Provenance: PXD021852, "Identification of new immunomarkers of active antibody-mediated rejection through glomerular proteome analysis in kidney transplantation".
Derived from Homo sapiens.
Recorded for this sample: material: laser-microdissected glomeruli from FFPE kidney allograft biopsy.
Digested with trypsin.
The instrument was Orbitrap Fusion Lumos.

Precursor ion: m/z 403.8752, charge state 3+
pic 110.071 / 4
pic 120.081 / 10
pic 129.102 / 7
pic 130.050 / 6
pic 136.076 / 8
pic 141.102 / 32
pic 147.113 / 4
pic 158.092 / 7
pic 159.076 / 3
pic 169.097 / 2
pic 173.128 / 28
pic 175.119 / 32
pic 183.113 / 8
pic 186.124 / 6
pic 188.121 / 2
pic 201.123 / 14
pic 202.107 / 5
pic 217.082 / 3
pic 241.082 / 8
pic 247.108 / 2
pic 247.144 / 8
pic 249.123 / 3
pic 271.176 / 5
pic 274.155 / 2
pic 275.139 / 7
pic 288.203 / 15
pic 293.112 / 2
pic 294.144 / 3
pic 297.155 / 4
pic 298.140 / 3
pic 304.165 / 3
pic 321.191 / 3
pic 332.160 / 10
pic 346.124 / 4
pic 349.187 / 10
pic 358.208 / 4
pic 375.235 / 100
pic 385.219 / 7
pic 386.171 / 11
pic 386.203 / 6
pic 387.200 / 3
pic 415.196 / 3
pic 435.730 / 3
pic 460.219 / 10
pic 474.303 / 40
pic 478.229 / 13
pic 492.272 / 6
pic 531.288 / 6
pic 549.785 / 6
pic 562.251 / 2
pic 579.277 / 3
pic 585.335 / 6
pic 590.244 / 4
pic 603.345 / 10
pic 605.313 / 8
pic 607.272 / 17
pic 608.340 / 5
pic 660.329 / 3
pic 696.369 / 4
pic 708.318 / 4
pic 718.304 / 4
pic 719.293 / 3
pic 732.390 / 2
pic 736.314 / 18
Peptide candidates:
1. [Carbamidomethyl]-KYEEEVSLR (weak)
2. K[Carbamidomethyl]YEEEVSLR (weak)
The fragments leave the site open.
Assigned peaks, assuming the first: 136.076 Y immonium, 158.092 y1-NH3, 173.128 internal SL-CO, 175.119 y1, 183.113 internal SL-H2O, 186.124 b1, 188.121 y3²⁺, 201.123 internal SL, 271.176 y2-NH3, 288.203 y2, 293.112 internal YE, 321.191 a2, 332.160 b2-NH3, 349.187 b2, 358.208 y3-NH3, 375.235 y3, 460.219 b3-H2O, 474.303 y4, 478.229 b3, 579.277 a4, 585.335 y5-H2O, 590.244 b4-NH3, 603.345 y5, 605.313 precursor²⁺, 607.272 b4, 708.318 a5, 718.304 b5-H2O, 719.293 b5-NH3, 732.390 y6, 736.314 b5